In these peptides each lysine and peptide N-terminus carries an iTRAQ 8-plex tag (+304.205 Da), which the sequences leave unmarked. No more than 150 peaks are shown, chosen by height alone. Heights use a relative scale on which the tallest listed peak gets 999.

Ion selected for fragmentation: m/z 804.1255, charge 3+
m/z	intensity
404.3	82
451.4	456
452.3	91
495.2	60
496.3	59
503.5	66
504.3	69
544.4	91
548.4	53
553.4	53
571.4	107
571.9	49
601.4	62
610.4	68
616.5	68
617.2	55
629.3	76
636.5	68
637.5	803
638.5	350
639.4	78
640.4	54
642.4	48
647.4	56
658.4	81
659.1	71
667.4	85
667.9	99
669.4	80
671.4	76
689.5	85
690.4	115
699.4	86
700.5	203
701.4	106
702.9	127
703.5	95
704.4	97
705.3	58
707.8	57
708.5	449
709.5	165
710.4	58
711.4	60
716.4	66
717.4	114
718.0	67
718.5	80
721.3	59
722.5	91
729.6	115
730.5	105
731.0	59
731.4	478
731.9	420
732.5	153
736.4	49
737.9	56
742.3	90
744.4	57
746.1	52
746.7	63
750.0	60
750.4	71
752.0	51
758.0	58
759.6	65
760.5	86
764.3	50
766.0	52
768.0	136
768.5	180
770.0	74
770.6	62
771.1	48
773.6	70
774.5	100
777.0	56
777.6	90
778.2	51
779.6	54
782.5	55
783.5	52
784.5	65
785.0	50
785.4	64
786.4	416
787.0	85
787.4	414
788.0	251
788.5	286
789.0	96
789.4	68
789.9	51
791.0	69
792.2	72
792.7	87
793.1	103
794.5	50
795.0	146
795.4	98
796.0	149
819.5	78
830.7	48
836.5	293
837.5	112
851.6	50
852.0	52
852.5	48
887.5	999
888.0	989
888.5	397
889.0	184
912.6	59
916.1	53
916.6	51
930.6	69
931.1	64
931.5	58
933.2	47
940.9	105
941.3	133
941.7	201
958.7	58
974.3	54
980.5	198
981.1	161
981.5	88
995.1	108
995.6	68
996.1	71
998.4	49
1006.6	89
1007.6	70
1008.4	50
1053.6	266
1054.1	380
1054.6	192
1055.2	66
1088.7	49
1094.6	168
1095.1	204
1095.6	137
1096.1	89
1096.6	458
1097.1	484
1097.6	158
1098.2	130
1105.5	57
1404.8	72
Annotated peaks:
* 404.3 = b1
* 451.4 = y1
* 452.3 = y1 13C
* 503.5 = b2
* 616.5 = b3
* 637.5 = y2
* 638.5 = y2 13C
* 667.4 = b9++
* 690.4 = y3-H2O
* 702.9 = b10++
* 708.5 = y3
* 709.5 = y3 13C
* 729.6 = b4
* 731.4 = b11++
* 788.0 = b12++
* 830.7 = b5
* 836.5 = y4
* 837.5 = y4 13C
* 887.5 = b14++
* 941.7 = b6-NH3
* 958.7 = b6
* 980.5 = b15++
* 1006.6 = y6
* 1007.6 = y6 13C
* 1404.8 = b10
Rank 1: VVLLTQEMDAGLQAWK 99%
Elemental formula: C95[13C]14H180N26[15N]2O30S
Calculated mass: 2409.3551 Da
Mass error: -0.2 ppm
Matched intensity: 30%
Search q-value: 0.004
Residues the ladder does not order: E7-D9

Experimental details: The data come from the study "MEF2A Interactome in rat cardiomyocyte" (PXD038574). The sample was obtained from Rattus norvegicus. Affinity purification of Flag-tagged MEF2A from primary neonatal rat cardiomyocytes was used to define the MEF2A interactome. enzyme=trypsin. Precursors were fragmented using CID; instrument: Orbitrap Fusion. Fragments were measured at unit resolution, so match them within 0.5 m/z.